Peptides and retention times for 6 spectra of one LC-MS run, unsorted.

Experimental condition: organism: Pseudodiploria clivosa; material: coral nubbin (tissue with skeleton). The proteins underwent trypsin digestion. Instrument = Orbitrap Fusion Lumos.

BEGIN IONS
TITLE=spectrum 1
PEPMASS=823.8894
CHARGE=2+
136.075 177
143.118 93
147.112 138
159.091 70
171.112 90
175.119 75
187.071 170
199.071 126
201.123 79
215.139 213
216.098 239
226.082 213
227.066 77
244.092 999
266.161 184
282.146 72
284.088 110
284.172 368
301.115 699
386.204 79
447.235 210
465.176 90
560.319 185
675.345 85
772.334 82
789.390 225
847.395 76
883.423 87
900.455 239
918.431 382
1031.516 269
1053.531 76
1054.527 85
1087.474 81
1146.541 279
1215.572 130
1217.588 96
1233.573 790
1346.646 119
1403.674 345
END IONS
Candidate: NEGLSN[+0.9840]IENDLYHK, near certain
Peak annotations: {"244.092": "b2", "1233.573": "y10", "301.115": "b3", "918.431": "y7", "284.172": "y2", "1403.674": "y12", "1146.541": "y9", "1031.516": "y8", "216.098": "a2", "789.390": "y6", "226.082": "b2-H2O", "447.235": "y3", "560.319": "y4", "266.161": "y2-H2O", "136.075": "imm Y", "187.071": "internal-EG", "147.112": "y1", "1215.572": "y10-H2O", "1346.646": "y11", "284.088": "b3-NH3", "143.118": "internal-GL-CO", "171.112": "internal-GL", "675.345": "y5", "201.123": "internal-LS", "227.066": "b2-NH3"}
Eluted at 45.2 min

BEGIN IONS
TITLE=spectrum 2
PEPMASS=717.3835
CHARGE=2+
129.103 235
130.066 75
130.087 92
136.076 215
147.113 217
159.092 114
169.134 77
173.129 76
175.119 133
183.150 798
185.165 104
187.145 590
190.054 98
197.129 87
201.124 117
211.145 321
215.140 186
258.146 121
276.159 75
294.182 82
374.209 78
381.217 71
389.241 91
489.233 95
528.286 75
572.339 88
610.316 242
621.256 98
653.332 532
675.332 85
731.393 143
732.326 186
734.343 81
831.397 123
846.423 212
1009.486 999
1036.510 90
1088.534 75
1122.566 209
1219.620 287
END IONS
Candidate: TLPIYN[+0.9840]QDVIEK, near certain
Peak annotations: {"1009.486": "y8", "183.150": "internal-LP-CO", "187.145": "a2", "211.145": "internal-LP", "1219.620": "y10", "610.316": "y10²⁺", "129.103": "y1-H2O", "147.113": "y1", "136.076": "imm Y", "846.423": "y7", "1122.566": "y9", "215.140": "b2", "732.326": "internal-PIYN[+0.9840]QD", "731.393": "y6", "258.146": "y2-H2O", "489.233": "internal-PIYN[+0.9840]", "130.087": "y1-NH3", "389.241": "y3", "197.129": "b2-H2O", "294.182": "b3-H2O", "374.209": "internal-PIY", "276.159": "y2"}
Eluted at 44.3 min

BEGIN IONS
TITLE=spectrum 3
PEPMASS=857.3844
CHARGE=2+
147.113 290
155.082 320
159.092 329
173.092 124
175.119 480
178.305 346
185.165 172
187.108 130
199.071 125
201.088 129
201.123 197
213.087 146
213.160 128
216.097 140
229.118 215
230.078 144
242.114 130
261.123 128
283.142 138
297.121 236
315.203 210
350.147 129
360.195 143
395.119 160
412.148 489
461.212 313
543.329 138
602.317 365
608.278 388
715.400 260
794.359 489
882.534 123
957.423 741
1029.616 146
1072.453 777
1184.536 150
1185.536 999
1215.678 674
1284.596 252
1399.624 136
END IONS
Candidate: EANDVLN[+0.9840]YWFGGGDR, near certain
Peak annotations: {"1185.536": "y10", "1072.453": "y9", "957.423": "y8", "794.359": "y7", "412.148": "b4-H2O", "175.119": "y1", "608.278": "y6", "159.092": "imm W", "461.212": "y5", "1284.596": "y11", "297.121": "b3-H2O", "229.118": "internal-LN[+0.9840]", "201.123": "internal-LN[+0.9840]-CO", "185.165": "internal-VL-CO", "230.078": "internal-ND", "1399.624": "y12", "201.088": "b2", "213.160": "internal-VL", "173.092": "a2"}
Eluted at 66.5 min

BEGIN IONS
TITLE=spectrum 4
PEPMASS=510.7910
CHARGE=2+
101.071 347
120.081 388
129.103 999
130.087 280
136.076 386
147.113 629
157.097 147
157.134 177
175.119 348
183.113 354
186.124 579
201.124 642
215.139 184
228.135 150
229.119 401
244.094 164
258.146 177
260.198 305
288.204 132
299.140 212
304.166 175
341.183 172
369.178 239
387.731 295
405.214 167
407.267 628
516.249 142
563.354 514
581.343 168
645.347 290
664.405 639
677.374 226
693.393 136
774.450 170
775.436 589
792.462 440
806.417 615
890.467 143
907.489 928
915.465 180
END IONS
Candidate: LN[+0.9840]QTGVFIK, near certain
Peak annotations: {"129.103": "y1-H2O", "907.489": "y8", "201.124": "a2", "664.405": "y6", "147.113": "y1", "407.267": "y3", "775.436": "y7-NH3", "563.354": "y5", "792.462": "y7", "229.119": "b2", "120.081": "imm F", "101.071": "imm Q", "260.198": "y2", "387.731": "y7-H2O²⁺", "130.087": "y1-NH3", "258.146": "internal-TGV", "304.166": "internal-GVF", "774.450": "y7-H2O", "405.214": "internal-TGVF", "244.094": "internal-N[+0.9840]Q", "157.097": "internal-GV", "890.467": "y8-NH3"}
Eluted at 36.7 min

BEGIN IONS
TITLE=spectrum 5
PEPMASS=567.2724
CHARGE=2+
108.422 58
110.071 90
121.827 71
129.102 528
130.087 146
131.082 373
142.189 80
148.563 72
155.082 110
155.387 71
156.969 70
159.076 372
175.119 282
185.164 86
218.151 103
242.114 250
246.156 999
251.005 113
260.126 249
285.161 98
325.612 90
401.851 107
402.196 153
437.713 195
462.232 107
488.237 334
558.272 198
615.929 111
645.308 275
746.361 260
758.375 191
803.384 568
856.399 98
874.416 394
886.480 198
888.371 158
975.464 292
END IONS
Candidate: SATAGTHFN[+0.9840]AR, near certain
Peak annotations: {"246.156": "y2", "803.384": "y7", "874.416": "y8", "131.082": "a2", "159.076": "b2", "488.237": "y9²⁺", "975.464": "y9", "175.119": "y1", "645.308": "y5", "746.361": "y6", "242.114": "b3-H2O", "260.126": "b3", "558.272": "precursor-H2O²⁺", "437.713": "y8²⁺", "402.196": "y7²⁺", "856.399": "y8-H2O", "110.071": "imm H"}
Eluted at 20.2 min

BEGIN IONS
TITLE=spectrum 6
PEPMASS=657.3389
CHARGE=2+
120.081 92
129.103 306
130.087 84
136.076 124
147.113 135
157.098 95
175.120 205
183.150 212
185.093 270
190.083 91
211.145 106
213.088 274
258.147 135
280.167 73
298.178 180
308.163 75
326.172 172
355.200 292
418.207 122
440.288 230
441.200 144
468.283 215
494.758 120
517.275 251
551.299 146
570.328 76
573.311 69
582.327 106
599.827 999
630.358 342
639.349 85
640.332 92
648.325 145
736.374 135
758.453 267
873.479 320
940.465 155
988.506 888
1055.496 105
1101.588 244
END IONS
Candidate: DPLN[+0.9840]DKLVNER, near certain
Peak annotations: {"599.827": "y10²⁺", "988.506": "y8", "630.358": "y5", "873.479": "y7", "213.088": "b2", "185.093": "a2", "758.453": "y6", "517.275": "y4", "1101.588": "y9", "183.150": "internal-PL-CO", "175.120": "y1", "298.178": "a3", "326.172": "b3", "551.299": "y9²⁺", "441.200": "b4", "418.207": "y3", "494.758": "y8²⁺", "211.145": "internal-PL", "308.163": "b3-H2O"}
Eluted at 33.0 min